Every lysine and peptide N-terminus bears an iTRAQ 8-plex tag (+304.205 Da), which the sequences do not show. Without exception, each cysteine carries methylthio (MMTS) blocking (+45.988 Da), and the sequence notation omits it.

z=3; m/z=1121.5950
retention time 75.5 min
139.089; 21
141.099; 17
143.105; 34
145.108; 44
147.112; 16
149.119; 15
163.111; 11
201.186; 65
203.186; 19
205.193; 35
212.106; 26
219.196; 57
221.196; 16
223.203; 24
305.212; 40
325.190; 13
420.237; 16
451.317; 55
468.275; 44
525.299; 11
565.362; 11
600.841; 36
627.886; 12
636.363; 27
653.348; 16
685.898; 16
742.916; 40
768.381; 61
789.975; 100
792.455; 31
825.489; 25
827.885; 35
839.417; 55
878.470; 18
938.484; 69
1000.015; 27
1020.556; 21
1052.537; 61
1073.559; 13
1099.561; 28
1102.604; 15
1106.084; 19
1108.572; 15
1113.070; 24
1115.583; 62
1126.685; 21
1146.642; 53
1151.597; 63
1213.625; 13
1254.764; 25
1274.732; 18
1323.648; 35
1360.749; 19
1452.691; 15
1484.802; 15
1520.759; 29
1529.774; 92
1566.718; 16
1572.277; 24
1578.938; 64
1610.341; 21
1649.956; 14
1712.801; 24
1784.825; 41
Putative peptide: KYGQDAVNVGDEGGFAPNIQENK, 99%
Modifications: only the fixed ones | Calculated mass: 3361.7671 Da | Error: -1.2 ppm | Matched intensity: 24% | Backbone bonds with an ion: 13 of 22 | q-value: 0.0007 | Precursor neutral mass: 3361.763 Da | Order not fixed by the main ion series: K1-D5, G10-D11, E12-G14, I19-E21
Peak annotations: cleaved tag (305.212), y1+ (451.317), y5++ (468.275), y6++ (525.299), y2+ (565.362), b5++ (600.841), b6++ (636.363), b7++ (685.898), b8++ (742.916), b9++ (792.455), b11++ (878.470), b14++ (1000.015), b15++ (1073.559), parent-H2O+++ (1115.583), y7+ (1146.642)

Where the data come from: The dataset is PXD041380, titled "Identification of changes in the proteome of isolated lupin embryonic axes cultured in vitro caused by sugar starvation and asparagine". Organisms in this study: Lupinus albus and Lupinus mutabilis. Digestion was done with trypsin. The mass spectrometer was Q Exactive.